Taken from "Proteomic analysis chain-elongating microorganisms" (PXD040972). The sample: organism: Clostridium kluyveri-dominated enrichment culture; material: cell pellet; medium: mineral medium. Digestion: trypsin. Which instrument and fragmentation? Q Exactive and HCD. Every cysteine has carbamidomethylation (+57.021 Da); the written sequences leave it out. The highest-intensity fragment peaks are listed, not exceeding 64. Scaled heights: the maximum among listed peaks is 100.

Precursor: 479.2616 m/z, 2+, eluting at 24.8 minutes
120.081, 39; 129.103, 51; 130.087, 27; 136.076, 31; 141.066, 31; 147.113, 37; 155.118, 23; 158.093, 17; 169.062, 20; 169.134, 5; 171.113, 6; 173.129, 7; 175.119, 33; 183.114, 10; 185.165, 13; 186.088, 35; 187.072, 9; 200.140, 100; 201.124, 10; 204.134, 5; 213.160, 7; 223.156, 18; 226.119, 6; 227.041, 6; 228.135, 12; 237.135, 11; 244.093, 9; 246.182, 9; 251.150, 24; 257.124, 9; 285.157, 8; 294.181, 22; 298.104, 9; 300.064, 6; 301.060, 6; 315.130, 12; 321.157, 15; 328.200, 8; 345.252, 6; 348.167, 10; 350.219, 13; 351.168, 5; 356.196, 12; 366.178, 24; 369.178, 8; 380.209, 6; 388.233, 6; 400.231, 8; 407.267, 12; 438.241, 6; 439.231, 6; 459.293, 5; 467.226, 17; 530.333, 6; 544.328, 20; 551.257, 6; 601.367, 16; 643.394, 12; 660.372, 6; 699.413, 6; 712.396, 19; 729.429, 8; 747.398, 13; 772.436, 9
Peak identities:
- 129.10: y1-18
- 120.08: imm(F)
- 147.11: y1
- 186.09: b2
- 130.09: y1-17
- 366.18: int. EVH
- 294.18: y2
- 544.33: y4
- 169.06: b2-17
- 158.09: a2
- 350.22: int. VHI
- 407.27: y3
- 643.39: y5
- 315.13: b3
- 348.17: int. EVH-18
- 772.44: y6
- 298.10: b3-17
- 551.26: b5
Peptide: ANEVHIFK, 99%
Modified residues: none
Elemental formula: C44H68N12O12
Mass error: +0.7 ppm
Observed mass: 956.509 Da
Order not fixed by the main ion series: A1-N2